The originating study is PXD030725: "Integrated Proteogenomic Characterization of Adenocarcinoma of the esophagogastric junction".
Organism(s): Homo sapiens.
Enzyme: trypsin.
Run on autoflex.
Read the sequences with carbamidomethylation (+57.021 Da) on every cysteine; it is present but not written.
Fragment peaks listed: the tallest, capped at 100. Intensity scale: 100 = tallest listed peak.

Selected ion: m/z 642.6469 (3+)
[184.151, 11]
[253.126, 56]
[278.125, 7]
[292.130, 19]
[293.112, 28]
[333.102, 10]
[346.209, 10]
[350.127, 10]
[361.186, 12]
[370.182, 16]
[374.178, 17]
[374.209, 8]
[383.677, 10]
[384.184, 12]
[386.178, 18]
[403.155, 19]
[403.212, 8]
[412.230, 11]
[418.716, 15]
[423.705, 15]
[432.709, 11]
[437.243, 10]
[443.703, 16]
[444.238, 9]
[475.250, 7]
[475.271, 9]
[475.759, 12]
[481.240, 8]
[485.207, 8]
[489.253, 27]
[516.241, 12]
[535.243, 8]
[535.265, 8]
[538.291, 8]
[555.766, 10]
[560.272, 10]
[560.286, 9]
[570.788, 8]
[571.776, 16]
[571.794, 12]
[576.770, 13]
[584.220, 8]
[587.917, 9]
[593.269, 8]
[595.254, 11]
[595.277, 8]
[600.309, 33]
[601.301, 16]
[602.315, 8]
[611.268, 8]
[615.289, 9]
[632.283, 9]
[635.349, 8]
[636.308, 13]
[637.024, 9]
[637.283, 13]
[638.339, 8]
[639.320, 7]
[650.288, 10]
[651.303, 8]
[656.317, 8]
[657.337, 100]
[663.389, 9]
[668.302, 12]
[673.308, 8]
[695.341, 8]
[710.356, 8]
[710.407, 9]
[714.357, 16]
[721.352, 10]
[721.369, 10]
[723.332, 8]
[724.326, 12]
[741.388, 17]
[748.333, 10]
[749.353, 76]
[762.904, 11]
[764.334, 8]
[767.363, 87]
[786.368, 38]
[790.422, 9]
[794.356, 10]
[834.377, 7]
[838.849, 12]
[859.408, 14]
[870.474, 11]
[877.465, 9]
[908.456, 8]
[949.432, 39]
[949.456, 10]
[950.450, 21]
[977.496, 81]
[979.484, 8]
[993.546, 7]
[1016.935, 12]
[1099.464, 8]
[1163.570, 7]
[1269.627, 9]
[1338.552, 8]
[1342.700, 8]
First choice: no peptide assigned
Neutral mass: 1924.919 Da